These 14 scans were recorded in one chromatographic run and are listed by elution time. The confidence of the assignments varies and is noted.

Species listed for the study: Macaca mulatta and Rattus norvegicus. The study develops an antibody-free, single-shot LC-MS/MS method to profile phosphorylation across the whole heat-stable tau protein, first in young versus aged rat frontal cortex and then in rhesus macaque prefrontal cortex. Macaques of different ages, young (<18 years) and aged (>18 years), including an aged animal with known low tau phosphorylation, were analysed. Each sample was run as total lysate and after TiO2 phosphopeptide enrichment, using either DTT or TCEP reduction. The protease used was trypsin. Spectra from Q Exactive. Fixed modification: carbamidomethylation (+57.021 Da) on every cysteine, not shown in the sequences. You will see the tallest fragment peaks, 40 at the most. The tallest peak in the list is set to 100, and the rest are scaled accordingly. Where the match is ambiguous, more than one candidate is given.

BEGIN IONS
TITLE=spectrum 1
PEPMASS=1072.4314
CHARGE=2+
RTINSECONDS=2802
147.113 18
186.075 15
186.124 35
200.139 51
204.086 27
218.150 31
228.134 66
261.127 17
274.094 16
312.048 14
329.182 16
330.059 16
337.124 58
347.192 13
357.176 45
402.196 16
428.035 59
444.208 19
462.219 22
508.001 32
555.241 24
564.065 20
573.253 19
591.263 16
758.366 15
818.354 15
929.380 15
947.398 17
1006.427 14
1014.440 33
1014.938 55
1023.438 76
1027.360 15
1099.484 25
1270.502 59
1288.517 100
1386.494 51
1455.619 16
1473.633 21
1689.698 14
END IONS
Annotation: y1+ +K (147.113) | y2+ +A (218.150) | y3+ +E (347.192) | y4+ +D (462.219) | y5+ +E (591.263) | y12+ (1386.494) | b2+ +NL (228.134) | b3+ +E (357.176) | b4+ +S (444.208) | b5+ +E (573.253) | b7+ +GK (758.366) | b10+ +PED (1099.484) | y8-H3PO4+ (818.354) | y9-H3PO4+ (947.398) | y9-H2O+ (1027.360) | y12-H3PO4+ (1288.517) | y14-H3PO4+ (1473.633) | y16-H3PO4+ (1689.698) | b5-H2O+ (555.241) | b14-H3PO4+ (1455.619) | a2+ (200.139) | a3+ (329.182) | prec-H3PO4++ (1023.438) | int. GK (186.124) | int. SEGK (402.196)
Putative peptide: NLESEGKPEDEGST[Phospho]EDEAK
Posterior probability: 55%
Other contenders: NLESEGKPEDEGS[Phospho]TEDEAK (45%)
Measured neutral mass: 2142.848 Da

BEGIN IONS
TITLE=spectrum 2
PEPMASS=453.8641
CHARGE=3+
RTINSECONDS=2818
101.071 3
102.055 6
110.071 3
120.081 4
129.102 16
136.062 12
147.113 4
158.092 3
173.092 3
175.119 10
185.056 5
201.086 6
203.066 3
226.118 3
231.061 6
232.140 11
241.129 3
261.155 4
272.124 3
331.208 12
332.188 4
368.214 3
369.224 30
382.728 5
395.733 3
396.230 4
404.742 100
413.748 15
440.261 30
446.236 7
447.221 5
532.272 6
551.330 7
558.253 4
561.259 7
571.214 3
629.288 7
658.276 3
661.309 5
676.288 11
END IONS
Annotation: y1+ +R (175.119) | y2+ +G (232.140) | y3+ +V (331.208) | y4+ +D (446.236) | y5+ +D (561.259) | y6+ +D (676.288) | b5+ (571.214) | y1-NH3+ (158.092) | y6-H2O+ (658.276)
Putative peptide: KSSTS[Phospho]IDDDVGR
Posterior probability: 30%
Other contenders: KSS[Phospho]TSIDDDVGR (30%); KS[Phospho]STSIDDDVGR (25%); KSST[Phospho]SIDDDVGR (15%)
Measured neutral mass: 1358.570 Da
Probably co-isolated: KDDAQAAEAEANK (3+, m/z 454.22): y1+ (147.113) | y2+ (261.155) | y5+ (532.272) | b5+ (558.253) | b6+ (629.288) | y6+ (661.309)

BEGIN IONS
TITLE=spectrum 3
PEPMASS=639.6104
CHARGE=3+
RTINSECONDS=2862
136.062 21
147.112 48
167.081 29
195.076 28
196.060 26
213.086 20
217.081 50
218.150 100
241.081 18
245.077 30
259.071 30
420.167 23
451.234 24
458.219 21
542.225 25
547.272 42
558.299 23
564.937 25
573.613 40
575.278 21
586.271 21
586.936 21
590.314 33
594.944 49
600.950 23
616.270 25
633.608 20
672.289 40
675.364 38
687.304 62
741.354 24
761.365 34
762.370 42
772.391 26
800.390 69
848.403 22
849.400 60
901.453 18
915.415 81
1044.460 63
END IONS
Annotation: y1+ +K (147.112) | y2+ +A (218.150) | y5+ +AEE (547.272) | y6+ +K (675.364) | y8+ +PE (901.453) | y8++ (451.234) | y4-H2O+ (458.219) | b2-CH4SO+ (213.086) | b2-H2O+ (259.071) | prec-H2O+++ (633.608)
Putative peptide: EM[Oxidation]EDKVTS[Phospho]PEKAEEAK
Posterior probability: 75%
Other contenders: EM[Oxidation]EDKVT[Phospho]SPEKAEEAK (15%)
Measured neutral mass: 1915.809 Da

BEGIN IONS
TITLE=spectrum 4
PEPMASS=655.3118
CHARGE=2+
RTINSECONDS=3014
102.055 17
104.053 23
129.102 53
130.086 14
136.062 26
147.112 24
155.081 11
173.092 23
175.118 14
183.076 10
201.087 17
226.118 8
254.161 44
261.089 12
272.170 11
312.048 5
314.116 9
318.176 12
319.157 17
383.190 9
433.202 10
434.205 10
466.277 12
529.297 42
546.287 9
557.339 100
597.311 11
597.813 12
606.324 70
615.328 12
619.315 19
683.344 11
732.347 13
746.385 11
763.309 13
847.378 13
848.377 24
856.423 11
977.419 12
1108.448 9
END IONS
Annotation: y1+ +K (147.112) | y3+ +GD (319.157) | y5+ +PL (529.297) | b2+ +RP (254.161) | y1-H2O+ (129.102) | y1-NH3+ (130.086) | b7-H3PO4+ (683.344) | b7-H2O+ (763.309) | prec-H3PO4++ (606.324) | int. PLGD (383.190)
Putative peptide: RPSSS[Phospho]SVPLGDK
Posterior probability: 30%
Other contenders: RPS[Phospho]SSSVPLGDK (25%); RPSS[Phospho]SSVPLGDK (20%); RPSSSS[Phospho]VPLGDK (10%)
Measured neutral mass: 1308.609 Da
Probably co-isolated: EAMEDGEIDGNK (2+, m/z 654.27): b2+ (201.087) | y3+ (318.176) | y4+ (433.202) | y5+ (546.287) | y7+ (732.347) | y8+ (847.378)

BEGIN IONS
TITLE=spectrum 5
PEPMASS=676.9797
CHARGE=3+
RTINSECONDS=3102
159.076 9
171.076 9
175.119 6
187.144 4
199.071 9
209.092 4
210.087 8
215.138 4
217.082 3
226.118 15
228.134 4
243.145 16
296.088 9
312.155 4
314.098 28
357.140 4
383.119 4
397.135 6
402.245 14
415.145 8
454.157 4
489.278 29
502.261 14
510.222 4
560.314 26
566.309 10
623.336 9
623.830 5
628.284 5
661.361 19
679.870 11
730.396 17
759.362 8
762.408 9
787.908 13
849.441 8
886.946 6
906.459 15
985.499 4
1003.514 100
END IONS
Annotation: y1+ +R (175.119) | y4+ +GVA (402.245) | y5+ +S (489.278) | y6+ +A (560.314) | y7+ +T (661.361) | y8+ +T (762.408) | y9+ +S (849.441) | y10+ +G (906.459) | y11+ +P (1003.514) | y11++ (502.261) | y12++ +K (566.309) | y14++ +LN (679.870) | y15++ +T (730.396) | y16++ +D (787.908) | b2+ +AS (159.076) | y11-H2O+ (985.499) | y18-H3PO4++ (886.946) | b4-H3PO4+ (357.140) | int. TL-CO (187.144) | int. DT-H2O (199.071) | int. TL (215.138) | int. DT (217.082) | int. LN (228.134) | int. NK (243.145)
Putative peptide: ASS[Phospho]EDTLNKPGSTTASGVAR
Posterior probability: 95%
Other contenders: none close
Error: +0.6 ppm
Measured neutral mass: 2027.917 Da

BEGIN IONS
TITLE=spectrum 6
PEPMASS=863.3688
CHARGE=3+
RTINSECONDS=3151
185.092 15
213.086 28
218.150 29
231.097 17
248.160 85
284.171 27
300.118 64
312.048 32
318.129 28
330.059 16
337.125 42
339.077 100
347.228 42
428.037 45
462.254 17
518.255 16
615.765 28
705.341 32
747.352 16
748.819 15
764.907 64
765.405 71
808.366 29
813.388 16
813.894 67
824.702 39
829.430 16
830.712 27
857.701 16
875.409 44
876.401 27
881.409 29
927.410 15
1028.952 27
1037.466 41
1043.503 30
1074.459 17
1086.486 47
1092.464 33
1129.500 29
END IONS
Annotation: y2+ +TK (248.160) | y3+ +V (347.228) | y4+ +D (462.254) | y6+ +NE (705.341) | y10++ (615.765) | y12++ +HE (748.819) | b2+ +ET (231.097) | b3+ +S (318.129) | b8+ (876.401) | b10+ +TD (1092.464) | y8-H3PO4+ (875.409) | y18-H3PO4++ (1037.466) | b2-H2O+ (213.086) | b3-H2O+ (300.118) | b10-H2O+ (1074.459) | prec-H3PO4+++ (830.712)
Putative peptide: ETSVSKEDTDHEEKTS[Phospho]NEDVTK
Posterior probability: 65%
Other contenders: ETSVSKEDTDHEEKT[Phospho]SNEDVTK (30%)
Measured neutral mass: 2587.085 Da

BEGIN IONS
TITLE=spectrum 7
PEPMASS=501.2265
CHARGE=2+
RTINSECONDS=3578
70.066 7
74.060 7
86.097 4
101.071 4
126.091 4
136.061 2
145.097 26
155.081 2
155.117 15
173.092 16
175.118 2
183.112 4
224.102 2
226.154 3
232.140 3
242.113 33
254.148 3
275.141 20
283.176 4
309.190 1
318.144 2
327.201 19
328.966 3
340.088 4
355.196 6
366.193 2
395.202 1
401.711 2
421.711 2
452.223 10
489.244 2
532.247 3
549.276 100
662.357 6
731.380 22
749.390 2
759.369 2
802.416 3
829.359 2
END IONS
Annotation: y1+ +R (175.118) | y2+ +G (232.140) | y3+ +Y (395.202) | y4+ +G (452.223) | y5+ +P (549.276) | y5++ (275.141) | y6+ +L (662.357) | y7+ +S[Phospho] (829.359) | b2+ +TA (173.092) | b3+ +S[Phospho] (340.088) | y5-NH3+ (532.247) | y7-H3PO4+ (731.380) | y7-H3PO4++ (366.193) | y8-H3PO4+ (802.416) | y8-H3PO4++ (401.711) | b2-H2O+ (155.081) | b3-H3PO4+ (242.113) | b4-H3PO4+ (355.196) | a1+ (74.060) | a2+ (145.097) | int. PGY (318.144) | imm(P) (70.066) | imm(L/I) (86.097)
Putative peptide: TAS[Phospho]LPGYGR
Posterior probability: 99%
Other contenders: none close
Error: +0.5 ppm
Measured neutral mass: 1000.438 Da

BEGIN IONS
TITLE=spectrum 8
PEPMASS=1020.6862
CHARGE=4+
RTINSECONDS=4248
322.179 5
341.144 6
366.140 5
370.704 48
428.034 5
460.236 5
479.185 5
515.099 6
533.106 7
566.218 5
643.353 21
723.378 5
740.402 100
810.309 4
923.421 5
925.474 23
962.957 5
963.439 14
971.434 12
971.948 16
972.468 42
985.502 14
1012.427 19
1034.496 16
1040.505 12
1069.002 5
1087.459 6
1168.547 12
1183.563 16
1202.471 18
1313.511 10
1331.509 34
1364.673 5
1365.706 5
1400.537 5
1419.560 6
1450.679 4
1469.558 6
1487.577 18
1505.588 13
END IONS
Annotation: y6+ (643.353) | y6++ (322.179) | y7+ +P (740.402) | y7++ (370.704) | y9+ +GQ (925.474) | y10+ +D (1040.505) | y11+ +Q (1168.547) | y13+ +PV (1364.673) | y19++ (1034.496) | b9+ (1087.459) | b10+ +D (1202.471) | b11+ +E (1331.509) | b13+ +SS (1505.588) | y7-NH3+ (723.378) | y19-H3PO4++ (985.502) | y20-H3PO4++ (1069.002) | b11-H2O+ (1313.511) | b12-H2O+ (1400.537) | b13-H2O+ (1487.577) | int. PQD (341.144)
Putative peptide: EEVDEDRDVDESSPQDS[Phospho]PPSRVS[Phospho]PVQDGQPPQTAAR
Posterior probability: 70%
Other contenders: EEVDEDRDVDESSPQDS[Phospho]PPS[Phospho]RVSPVQDGQPPQTAAR (15%)
Measured neutral mass: 4078.716 Da

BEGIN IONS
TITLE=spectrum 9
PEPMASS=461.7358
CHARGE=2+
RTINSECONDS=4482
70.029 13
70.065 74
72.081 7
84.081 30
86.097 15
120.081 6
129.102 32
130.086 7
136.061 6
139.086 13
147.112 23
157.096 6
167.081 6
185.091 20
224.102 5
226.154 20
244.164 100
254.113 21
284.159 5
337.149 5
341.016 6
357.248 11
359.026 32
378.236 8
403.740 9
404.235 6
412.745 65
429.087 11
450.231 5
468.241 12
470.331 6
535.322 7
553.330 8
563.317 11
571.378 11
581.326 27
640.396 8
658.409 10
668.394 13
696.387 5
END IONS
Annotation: y1+ +K (147.112) | y2+ +P (244.164) | y3+ +L (357.248) | y4+ +L (470.331) | y5+ +T (571.378) | y6+ +S (658.409) | y7++ +P (378.236) | y1-H2O+ (129.102) | y1-NH3+ (130.086) | y2-H2O+ (226.154) | y6-H2O+ (640.396) | b2-H3PO4+ (167.081) | b3-H3PO4+ (254.113) | b5-H3PO4+ (468.241) | b6-H3PO4+ (581.326) | prec-H3PO4++ (412.745) | int. PS-CO (157.096) | int. PS (185.091) | imm(P) (70.065) | imm(K-NH3) (84.081) | imm(L/I) (86.097)
Putative peptide: S[Phospho]PSTLLPK
Posterior probability: 98%
Other contenders: none close
Error: -0.2 ppm
Measured neutral mass: 921.457 Da

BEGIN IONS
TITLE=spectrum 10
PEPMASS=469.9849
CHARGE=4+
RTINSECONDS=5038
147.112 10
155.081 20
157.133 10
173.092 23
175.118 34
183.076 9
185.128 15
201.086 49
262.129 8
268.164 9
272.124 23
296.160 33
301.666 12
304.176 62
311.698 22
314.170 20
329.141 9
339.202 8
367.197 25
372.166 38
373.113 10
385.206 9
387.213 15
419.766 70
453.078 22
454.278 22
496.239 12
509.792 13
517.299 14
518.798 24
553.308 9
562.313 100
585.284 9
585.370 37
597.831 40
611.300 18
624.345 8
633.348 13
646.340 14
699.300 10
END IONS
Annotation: y1+ +R (175.118) | y5+ (585.370) | y7++ +PR (419.766) | y10++ +SES[Phospho] (611.300) | b2+ +EA (201.086) | b3+ +L (314.170) | b4+ +A (385.206) | b6+ +EA (585.284) | y8-H3PO4++ (454.278) | y9-H3PO4++ (518.798) | y10-H3PO4++ (562.313) | y11-H3PO4++ (597.831) | y12-H3PO4++ (633.348) | b2-H2O+ (183.076) | b3-H2O+ (296.160) | b4-H2O+ (367.197) | b5-H2O+ (496.239) | a2+ (173.092) | int. AL-CO (157.133) | int. AL (185.128) | int. AEA (272.124)
Putative peptide: EALAEAASES[Phospho]PRPTLVR
Posterior probability: 99%
Other contenders: none close
Error: +0.7 ppm
Measured neutral mass: 1875.910 Da

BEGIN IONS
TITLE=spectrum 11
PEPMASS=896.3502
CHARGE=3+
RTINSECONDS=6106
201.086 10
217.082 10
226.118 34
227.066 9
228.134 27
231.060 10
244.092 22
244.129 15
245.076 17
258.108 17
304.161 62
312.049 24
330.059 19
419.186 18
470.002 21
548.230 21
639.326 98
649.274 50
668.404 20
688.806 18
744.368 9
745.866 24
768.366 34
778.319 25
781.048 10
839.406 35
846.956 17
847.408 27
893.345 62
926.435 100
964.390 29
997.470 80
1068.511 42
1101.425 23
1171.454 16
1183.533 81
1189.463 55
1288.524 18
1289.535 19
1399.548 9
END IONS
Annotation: y2+ +ER (304.161) | y3+ +D (419.186) | y4+ +E (548.230) | y5+ +T (649.274) | y6+ +E (778.319) | y7+ +D (893.345) | y8+ +A (964.390) | b3+ +GSV (244.129) | b8+ (847.408) | b3-H2O+ (226.118)
Putative peptide: GSVQFAQEIDQVS[Phospho]S[Phospho]SADETEDER
Posterior probability: 40%
Other contenders: GSVQFAQEIDQVS[Phospho]SS[Phospho]ADETEDER (35%); GSVQFAQEIDQVSS[Phospho]S[Phospho]ADETEDER (15%)
Measured neutral mass: 2686.029 Da

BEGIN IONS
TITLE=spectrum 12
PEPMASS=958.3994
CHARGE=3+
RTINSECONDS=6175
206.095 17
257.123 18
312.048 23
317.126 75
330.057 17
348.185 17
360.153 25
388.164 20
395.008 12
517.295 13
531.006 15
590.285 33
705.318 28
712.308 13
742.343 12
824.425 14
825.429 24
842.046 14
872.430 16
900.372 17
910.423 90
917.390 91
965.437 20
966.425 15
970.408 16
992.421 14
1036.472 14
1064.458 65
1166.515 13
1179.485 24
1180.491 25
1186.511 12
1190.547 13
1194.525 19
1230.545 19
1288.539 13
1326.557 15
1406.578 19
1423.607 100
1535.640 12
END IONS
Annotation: y3+ +NSK (348.185) | y5+ +NQ (590.285) | y6+ +D (705.318) | y8+ +PD (917.390) | y9+ +F (1064.458) | y10+ +D (1179.485) | y11+ +F (1326.557) | y12+ +P (1423.607) | y12++ (712.308) | b3+ +MGQ (317.126) | b4+ +A (388.164) | y8-NH3+ (900.372) | y12-NH3+ (1406.578) | y22-H3PO4++ (1194.525) | int. GQA (257.123) | int. PFD (360.153) | y10+ isotope (1180.491)
Putative peptide: MGQAGSTISNS[Phospho]HAQPFDFPDDNQNSK
Posterior probability: 25%
Other contenders: MGQAGSTIS[Phospho]NSHAQPFDFPDDNQNSK (25%); MGQAGS[Phospho]TISNSHAQPFDFPDDNQNSK (20%); MGQAGST[Phospho]ISNSHAQPFDFPDDNQNSK (15%)
Measured neutral mass: 2872.176 Da

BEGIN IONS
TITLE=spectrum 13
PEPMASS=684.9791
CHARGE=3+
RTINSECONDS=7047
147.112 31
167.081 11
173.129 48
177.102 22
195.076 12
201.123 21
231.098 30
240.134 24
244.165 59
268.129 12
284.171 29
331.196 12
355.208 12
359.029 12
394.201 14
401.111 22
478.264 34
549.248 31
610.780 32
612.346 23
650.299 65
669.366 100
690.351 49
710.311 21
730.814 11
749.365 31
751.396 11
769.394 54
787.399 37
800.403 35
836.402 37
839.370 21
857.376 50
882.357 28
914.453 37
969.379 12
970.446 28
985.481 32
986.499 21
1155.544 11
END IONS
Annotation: y1+ +K (147.112) | y2+ +H (284.171) | y3+ +A (355.208) | y6+ +GTV (612.346) | y7+ +G (669.366) | y8+ +M (800.403) | y9+ +N (914.453) | y10+ +A (985.481) | b2-H3PO4+ (167.081) | b3-H3PO4+ (268.129) | b8-H3PO4+ (710.311) | b9-H3PO4+ (857.376) | b12-H3PO4+ (1155.544)
Putative peptide: S[Phospho]PTGPSNSFLANMGGTVAHK
Posterior probability: 95%
Other contenders: none close
Error: +0.9 ppm
Measured neutral mass: 2051.915 Da

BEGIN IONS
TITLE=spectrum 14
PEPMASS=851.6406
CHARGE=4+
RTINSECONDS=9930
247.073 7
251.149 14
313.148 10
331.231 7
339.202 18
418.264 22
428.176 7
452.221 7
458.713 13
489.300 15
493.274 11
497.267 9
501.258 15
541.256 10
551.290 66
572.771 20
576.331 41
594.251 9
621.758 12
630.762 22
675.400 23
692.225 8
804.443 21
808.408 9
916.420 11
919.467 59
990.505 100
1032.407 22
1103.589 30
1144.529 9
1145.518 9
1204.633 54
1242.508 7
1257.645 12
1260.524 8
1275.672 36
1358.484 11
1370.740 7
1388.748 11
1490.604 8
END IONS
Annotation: y3+ +LAK (331.231) | y4+ +S (418.264) | y5+ +A (489.300) | y6+ +S (576.331) | y7+ +V (675.400) | y8+ +E (804.443) | y9+ +D (919.467) | y10+ +A (990.505) | y11+ +L (1103.589) | y12+ +T (1204.633) | y13+ +A (1275.672) | y14+ +L (1388.748) | b2+ +HL (251.149) | b4+ +SN (452.221) | b5+ +V (551.290) | b12+ (1358.484) | y14-H2O+ (1370.740) | b10-H3PO4+ (1032.407) | b12-H3PO4+ (1260.524) | b12-H3PO4++ (630.762) | int. DM (247.073) | int. SPQ (313.148) | int. PQL (339.202) | int. DSPQ (428.176)
Putative peptide: HLSNVSS[Phospho]TGS[Phospho]IDMVDSPQLATLADEVSASLAK
Posterior probability: 20%
Other contenders: HLSNVS[Phospho]S[Phospho]TGSIDMVDSPQLATLADEVSASLAK (20%); HLSNVS[Phospho]STGS[Phospho]IDMVDSPQLATLADEVSASLAK (20%); HLSNVSS[Phospho]T[Phospho]GSIDMVDSPQLATLADEVSASLAK (10%)
Measured neutral mass: 3402.533 Da